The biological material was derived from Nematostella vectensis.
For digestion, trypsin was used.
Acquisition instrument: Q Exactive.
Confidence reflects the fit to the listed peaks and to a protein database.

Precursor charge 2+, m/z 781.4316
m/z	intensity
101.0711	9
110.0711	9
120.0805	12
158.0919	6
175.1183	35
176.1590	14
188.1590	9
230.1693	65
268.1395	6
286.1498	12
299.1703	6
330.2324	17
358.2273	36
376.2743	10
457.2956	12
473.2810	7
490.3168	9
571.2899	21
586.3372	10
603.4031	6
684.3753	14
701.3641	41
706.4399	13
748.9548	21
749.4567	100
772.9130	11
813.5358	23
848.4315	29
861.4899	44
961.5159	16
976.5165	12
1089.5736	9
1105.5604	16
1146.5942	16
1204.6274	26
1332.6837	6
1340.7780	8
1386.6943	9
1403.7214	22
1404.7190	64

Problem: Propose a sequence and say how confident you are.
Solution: (+229.16)-QVEDFIQGIQR
Assignment confidence: 0.99
Competing matches: n/a

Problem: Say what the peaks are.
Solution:
ion	m/z
Q immonium	101.0711
F immonium	120.0805
y1-NH3	158.0919
y1	175.1183
tag ion	230.1693
y2-NH3	286.1498
internal IQG	299.1703
a1	330.2324
b1	358.2273
b2	457.2956
y4	473.2810
b3	586.3372
b4	701.3641
precursor-NH3^2	772.9130
b5	848.4315
y7	861.4899
b6	961.5159
y8	976.5165
b7	1089.5736
y9	1105.5604
b8	1146.5942
y10	1204.6274

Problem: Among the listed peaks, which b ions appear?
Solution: b1, b2, b3, b4, b5, b6, b7 and b8.

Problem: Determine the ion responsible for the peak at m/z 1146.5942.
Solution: The peak at m/z 1146.5942 comes from b8, that is, the first 8 residues (QVEDFIQG), charge 1+.

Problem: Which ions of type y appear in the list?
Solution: y1, y4, y7, y8, y9 and y10.

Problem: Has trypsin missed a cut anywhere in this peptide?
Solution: None were missed.